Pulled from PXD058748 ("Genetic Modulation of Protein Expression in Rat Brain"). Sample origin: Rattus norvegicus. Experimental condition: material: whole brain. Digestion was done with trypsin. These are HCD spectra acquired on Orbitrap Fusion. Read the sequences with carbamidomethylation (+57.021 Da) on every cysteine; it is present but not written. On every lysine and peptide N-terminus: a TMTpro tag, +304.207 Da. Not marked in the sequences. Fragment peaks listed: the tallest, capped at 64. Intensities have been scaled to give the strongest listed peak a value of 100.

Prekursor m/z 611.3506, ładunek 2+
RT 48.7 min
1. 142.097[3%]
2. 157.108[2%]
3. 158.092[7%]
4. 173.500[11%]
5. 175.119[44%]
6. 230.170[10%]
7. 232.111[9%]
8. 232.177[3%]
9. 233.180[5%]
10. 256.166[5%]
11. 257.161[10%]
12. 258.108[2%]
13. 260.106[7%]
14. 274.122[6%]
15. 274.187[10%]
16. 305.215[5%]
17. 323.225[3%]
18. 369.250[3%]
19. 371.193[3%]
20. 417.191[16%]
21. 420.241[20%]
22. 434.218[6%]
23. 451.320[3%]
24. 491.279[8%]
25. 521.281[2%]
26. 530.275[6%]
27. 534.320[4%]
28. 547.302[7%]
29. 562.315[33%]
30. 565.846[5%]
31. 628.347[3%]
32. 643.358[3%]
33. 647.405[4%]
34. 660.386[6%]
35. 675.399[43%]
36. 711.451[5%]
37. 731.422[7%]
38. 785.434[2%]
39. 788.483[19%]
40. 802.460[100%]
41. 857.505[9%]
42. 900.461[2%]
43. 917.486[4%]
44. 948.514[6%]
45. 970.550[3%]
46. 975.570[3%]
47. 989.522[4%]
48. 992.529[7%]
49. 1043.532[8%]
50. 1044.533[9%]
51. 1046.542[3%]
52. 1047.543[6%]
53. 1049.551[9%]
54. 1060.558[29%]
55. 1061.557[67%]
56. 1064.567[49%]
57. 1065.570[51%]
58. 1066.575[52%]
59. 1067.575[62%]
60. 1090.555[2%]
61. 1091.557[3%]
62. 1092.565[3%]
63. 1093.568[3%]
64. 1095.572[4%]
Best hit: DAALLCVR
Conf.: 0.99
Mods: only the fixed ones | Backbone bonds with an ion: 7 of 7 | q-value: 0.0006 | From protein: Outer mitochondrial transmembrane helix translocase (Atad1, Q505J9) | Location: 305-312 | Species: Rattus norvegicus | Observed mass: 1220.687 Da
Labelled peaks: 157.108 is y1-H2O | 158.092 is y1-NH3 | 175.119 is y1 | 232.111 is int. CV-CO | 256.166 is int. AAL | 257.161 is y2-NH3 | 260.106 is int. CV | 274.122 is int. LC | 274.187 is y2 | 305.215 is cleaved tag | 369.250 is int. AALL | 417.191 is y3-NH3 | 420.241 is b1 | 434.218 is y3 | 491.279 is b2 | 530.275 is y4-NH3 | 534.320 is a3 | 547.302 is y4 | 562.315 is b3 | 643.358 is y5-NH3 | 647.405 is a4 | 660.386 is y5 | 675.399 is b4 | 731.422 is y6 | 785.434 is y7-NH3 | 788.483 is b5 | 802.460 is y7 | 948.514 is b6